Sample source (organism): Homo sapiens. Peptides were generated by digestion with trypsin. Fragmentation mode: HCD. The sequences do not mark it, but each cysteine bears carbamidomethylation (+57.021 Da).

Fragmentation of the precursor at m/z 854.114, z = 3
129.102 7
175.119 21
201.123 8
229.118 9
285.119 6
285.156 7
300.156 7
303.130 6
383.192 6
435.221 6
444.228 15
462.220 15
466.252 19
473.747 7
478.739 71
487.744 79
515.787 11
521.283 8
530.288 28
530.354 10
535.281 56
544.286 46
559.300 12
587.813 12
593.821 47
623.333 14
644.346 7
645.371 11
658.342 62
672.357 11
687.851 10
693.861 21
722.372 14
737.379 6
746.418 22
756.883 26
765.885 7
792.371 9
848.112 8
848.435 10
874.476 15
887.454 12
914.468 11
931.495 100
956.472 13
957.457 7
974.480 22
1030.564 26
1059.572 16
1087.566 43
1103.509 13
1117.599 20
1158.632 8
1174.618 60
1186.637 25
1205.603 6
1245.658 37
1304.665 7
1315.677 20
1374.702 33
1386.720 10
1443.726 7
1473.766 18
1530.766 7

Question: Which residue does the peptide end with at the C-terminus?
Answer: Arginine, i.e. R.

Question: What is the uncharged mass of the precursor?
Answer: Taking the proton mass 1.00728 off the m/z and then multiplying by 3 gives 2559.320 Da.

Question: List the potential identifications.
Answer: (pyro)-QGHRPLSQSIVEAGSVGQTDLNKR (99%)

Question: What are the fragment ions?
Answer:
m/z 175.119: y1
m/z 645.371: y5
m/z 746.418: y6
m/z 874.476: y7
m/z 931.495: y8
m/z 466.252: y8^2
m/z 1030.564: y9
m/z 515.787: y9^2
m/z 1117.599: y10
m/z 559.300: y10^2
m/z 1174.618: y11
m/z 587.813: y11^2
m/z 1245.658: y12
m/z 623.333: y12^2
m/z 1374.702: y13
m/z 687.851: y13^2
m/z 1473.766: y14
m/z 462.220: b4
m/z 672.357: b6
m/z 887.454: b8
m/z 444.228: b8^2
m/z 974.480: b9
m/z 487.744: b9^2
m/z 1087.566: b10
m/z 544.286: b10^2
m/z 1186.637: b11
m/z 593.821: b11^2
m/z 1315.677: b12
m/z 658.342: b12^2
m/z 1386.720: b13
m/z 693.861: b13^2
m/z 1443.726: b14
m/z 722.372: b14^2
m/z 1530.766: b15
m/z 765.885: b15^2
m/z 914.468: y8-NH3
m/z 435.221: b8-H2O^2
m/z 956.472: b9-H2O
m/z 957.457: b9-NH3
m/z 478.739: b9-H2O^2
m/z 535.281: b10-H2O^2
m/z 756.883: b15-H2O^2
m/z 1059.572: a10
m/z 1158.632: a11
m/z 848.112: p-H2O^3
m/z 848.435: p-NH3^3
m/z 201.123: int. LS
m/z 229.118: int. VE
m/z 285.119: int. SQS-H2O
m/z 285.156: int. VGQ
m/z 300.156: int. VEA
m/z 303.130: int. SQS

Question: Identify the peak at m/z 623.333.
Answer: The peak at m/z 623.333 comes from y12^2, that is, the last 12 residues (AGSVGQTDLNKR), charge 2+.

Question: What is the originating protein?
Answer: Paralemmin-3 (PALM3, A6NDB9), residues 118 to 141.

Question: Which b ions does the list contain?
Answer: b4, b6, b8, b9, b10, b11, b12, b13, b14 and b15.

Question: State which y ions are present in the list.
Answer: y1, y5, y6, y7, y8, y9, y10, y11, y12, y13 and y14.